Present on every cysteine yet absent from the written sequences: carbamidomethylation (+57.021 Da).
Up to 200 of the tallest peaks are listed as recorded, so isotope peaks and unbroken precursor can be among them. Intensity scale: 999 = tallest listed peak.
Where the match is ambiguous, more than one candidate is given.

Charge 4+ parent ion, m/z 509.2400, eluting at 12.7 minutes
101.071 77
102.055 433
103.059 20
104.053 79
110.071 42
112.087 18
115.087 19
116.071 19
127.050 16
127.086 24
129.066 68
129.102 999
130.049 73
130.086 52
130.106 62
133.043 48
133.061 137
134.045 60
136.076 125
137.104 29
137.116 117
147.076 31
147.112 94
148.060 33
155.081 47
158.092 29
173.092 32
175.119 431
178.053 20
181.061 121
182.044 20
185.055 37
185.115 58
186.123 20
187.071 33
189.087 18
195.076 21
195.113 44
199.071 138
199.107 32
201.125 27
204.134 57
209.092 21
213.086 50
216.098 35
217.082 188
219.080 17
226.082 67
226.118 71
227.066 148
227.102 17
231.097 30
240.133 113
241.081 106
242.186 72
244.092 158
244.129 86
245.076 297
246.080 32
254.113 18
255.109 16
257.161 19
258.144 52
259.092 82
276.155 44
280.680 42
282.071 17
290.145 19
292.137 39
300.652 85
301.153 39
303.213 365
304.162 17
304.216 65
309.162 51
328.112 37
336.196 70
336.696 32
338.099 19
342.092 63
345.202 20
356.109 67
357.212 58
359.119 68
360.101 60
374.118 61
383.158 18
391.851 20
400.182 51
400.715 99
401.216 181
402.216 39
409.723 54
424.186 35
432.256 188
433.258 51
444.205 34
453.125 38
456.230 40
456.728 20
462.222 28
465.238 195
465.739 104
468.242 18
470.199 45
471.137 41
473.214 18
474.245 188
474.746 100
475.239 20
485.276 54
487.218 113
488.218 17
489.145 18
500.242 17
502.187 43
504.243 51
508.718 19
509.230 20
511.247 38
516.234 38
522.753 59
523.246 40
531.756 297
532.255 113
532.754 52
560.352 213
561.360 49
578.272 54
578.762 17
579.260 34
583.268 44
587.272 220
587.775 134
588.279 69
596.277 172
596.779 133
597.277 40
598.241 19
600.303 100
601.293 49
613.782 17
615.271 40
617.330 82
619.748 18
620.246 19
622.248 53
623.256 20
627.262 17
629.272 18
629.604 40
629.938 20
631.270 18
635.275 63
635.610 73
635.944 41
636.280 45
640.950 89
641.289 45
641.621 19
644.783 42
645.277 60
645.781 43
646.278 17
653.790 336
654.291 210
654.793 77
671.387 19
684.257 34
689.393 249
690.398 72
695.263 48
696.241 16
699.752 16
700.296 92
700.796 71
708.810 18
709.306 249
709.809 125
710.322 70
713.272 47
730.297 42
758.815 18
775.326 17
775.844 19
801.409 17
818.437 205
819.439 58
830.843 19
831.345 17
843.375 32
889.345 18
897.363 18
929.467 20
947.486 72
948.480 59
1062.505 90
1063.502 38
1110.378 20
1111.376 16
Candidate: LKDQDQDEDEEEKEKR
Assignment confidence: 99%
Close rivals: -
Mods: none
Precursor mass error: +6.1 ppm
Share of listed intensity explained: 60%
Bond coverage: 15 of 15
From protein: General transcription factor IIF subunit 1 (GTF2F1, P35269)
Species: Homo sapiens
Residues whose order the peaks leave open: none
Fragment annotation:
102.055 E immonium
175.119 y1
303.213 y2
653.790 y10++
531.756 y8++
245.076 internal-DE
709.306 y11-NH3++
689.393 y5
587.272 y9-H2O++
560.352 y4
654.291 y10++ isotope
818.437 y6
465.238 y7-H2O++
432.256 y3
217.082 internal-DE-CO
474.245 y7++
596.277 y9++
244.092 internal-DQ
227.066 internal-DE-H2O
587.775 y9-H2O++ isotope
596.779 y9++ isotope
709.809 y11-NH3++ isotope
240.133 internal-EK-H2O
532.255 y8++ isotope
241.081 internal-EE-H2O
465.739 y7-H2O++ isotope
474.746 y7++ isotope
600.303 b5
400.715 y6-H2O++
1062.505 y8
640.950 y15+++
244.129 internal-KD
300.652 b5++
259.092 internal-EE
654.793 y10++ 2nd isotope
101.071 Q immonium
242.186 b2
690.398 y5 isotope
947.486 y7
336.196 y5-H2O++
588.279 y9-H2O++ 2nd isotope
359.119 internal-DQD
356.109 internal-EDE-H2O
304.216 y2 isotope
342.092 internal-DED-H2O
374.118 internal-EDE
360.101 internal-DED
645.277 y10-NH3++
522.753 y8-H2O++
819.439 y6 isotope
357.212 b3
485.276 b4
409.723 y6++
258.144 internal-EK
532.754 y8++ 2nd isotope
433.258 y3 isotope
561.360 y4 isotope
641.289 y15+++ isotope
583.268 b5-NH3
645.781 y10-NH3++ isotope
644.783 y10-H2O++
280.680 y4++
523.246 y8-NH3++
597.277 y9++ 2nd isotope
301.153 b5++ isotope
292.137 b5-NH3++
1063.502 y8 isotope
216.098 internal-DQ-CO
843.375 b7
336.696 y5-H2O++ isotope
246.080 internal-DE isotope
231.097 internal-EE-CO
158.092 y1-NH3
345.202 y5++
103.059 E immonium isotope
929.467 y7-H2O
830.843 y13-NH3++
641.621 y15+++ 2nd isotope
671.387 y5-H2O
489.145 internal-DEDE
708.810 y11-H2O++
112.087 R-NH3 immonium
468.242 b4-NH3
831.345 y13-NH3++ isotope
775.326 y12++
646.278 y10-NH3++ 2nd isotope
801.409 y6-NH3

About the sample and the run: Species sampled: Homo sapiens. Sample conditions: material: breast tumour tissue (FFPE) spiked with super-SILAC mix. Protease: trypsin. Fragment ions were generated by HCD.